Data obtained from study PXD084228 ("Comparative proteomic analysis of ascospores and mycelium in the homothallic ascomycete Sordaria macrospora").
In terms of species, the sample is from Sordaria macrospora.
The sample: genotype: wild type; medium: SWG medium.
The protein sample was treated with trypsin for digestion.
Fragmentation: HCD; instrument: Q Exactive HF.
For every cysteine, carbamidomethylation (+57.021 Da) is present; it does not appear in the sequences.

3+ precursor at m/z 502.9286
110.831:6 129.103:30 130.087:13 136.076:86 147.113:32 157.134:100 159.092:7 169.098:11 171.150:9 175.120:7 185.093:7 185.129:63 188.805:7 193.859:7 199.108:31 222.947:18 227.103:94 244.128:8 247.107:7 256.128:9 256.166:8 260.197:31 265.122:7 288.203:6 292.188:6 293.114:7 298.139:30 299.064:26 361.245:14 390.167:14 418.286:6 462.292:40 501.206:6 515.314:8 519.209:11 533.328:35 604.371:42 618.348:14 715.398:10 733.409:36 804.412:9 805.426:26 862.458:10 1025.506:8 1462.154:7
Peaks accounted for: 157.134 (a2); 227.103 (int. PE); 136.076 (Y immonium); 185.129 (b2); 604.371 (y6); 462.292 (y4); 733.409 (y7); 533.328 (y5); 147.113 (y1); 260.197 (y2); 199.108 (int. PE-28); 298.139 (int. APE); 129.103 (y1-18); 390.167 (int. PEY); 361.245 (y3); 130.087 (y1-17); 519.209 (int. PEYE); 169.098 (int. AP); 862.458 (y8); 715.398 (y7-18); 1025.506 (y9); 256.166 (b3); 244.128 (int. AAT); 515.314 (y5-18); 293.114 (int. EY)
Possible identities:
1. ALAPEYEEAATTLK: confident
Mods: none | Elemental formula: C67H107N15O24 | Calculated monoisotopic mass: 1505.7613 Da | Mass error: +1.7 ppm | Backbone bonds with an ion: 11 of 13 | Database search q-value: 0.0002 | Species: Sordaria macrospora | Order not fixed by the main ion series: A1-L2, P4-E5